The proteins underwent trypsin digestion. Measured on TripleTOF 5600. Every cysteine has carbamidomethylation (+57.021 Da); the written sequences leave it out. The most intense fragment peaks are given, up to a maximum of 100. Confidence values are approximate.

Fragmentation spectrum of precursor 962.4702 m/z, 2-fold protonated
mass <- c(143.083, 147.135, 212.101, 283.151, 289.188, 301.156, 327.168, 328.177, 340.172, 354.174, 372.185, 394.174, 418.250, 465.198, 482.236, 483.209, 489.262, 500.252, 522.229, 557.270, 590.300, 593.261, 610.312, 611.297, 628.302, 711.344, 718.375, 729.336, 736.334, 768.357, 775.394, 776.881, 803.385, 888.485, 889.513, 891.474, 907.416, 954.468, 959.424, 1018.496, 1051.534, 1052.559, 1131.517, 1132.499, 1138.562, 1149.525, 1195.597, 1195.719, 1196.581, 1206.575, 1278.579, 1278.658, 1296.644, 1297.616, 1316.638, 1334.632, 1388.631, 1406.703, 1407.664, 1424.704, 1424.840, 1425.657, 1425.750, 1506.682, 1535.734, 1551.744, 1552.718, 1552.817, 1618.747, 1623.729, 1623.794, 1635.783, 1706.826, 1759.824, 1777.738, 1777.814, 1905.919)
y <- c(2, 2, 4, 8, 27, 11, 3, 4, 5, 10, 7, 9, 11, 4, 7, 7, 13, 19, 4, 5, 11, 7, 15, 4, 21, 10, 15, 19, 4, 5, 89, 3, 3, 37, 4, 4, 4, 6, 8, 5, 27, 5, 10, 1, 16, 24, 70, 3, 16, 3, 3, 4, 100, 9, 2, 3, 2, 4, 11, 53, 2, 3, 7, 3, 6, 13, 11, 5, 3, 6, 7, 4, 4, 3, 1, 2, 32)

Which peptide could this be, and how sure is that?
AAGTAQQTGSYIGQTAEAAK [99%]

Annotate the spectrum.
143.08 -> b2, 289.19 -> y3, 301.16 -> b4, 354.17 -> b5-H2O, 372.19 -> b5, 482.24 -> b6-H2O, 489.26 -> y5, 500.25 -> b6, 628.30 -> b7, 711.34 -> b8-H2O, 718.38 -> y7, 768.36 -> b9-H2O, 775.39 -> y8, 776.88 -> y15++, 803.39 -> y16-H2O++, 888.49 -> y9, 1051.53 -> y10, 1138.56 -> y11, 1195.60 -> y12, 1206.58 -> b13, 1296.64 -> y13, 1316.64 -> b14-H2O, 1334.63 -> b14, 1406.70 -> y14-H2O, 1407.66 -> y14-NH3, 1424.70 -> y14, 1535.73 -> y15-NH3, 1618.75 -> b17-NH3, 1623.79 -> y16, 1635.78 -> b17, 1706.83 -> b18, 1759.82 -> b19-H2O, 1777.81 -> b19

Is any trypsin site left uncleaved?
Missed cleavages: none.

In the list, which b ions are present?
b2, b4, b5, b6, b7, b13, b14, b17, b18 and b19.

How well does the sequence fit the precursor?
The calculated m/z equals 962.4740; accordingly, the error equals -3.9 ppm.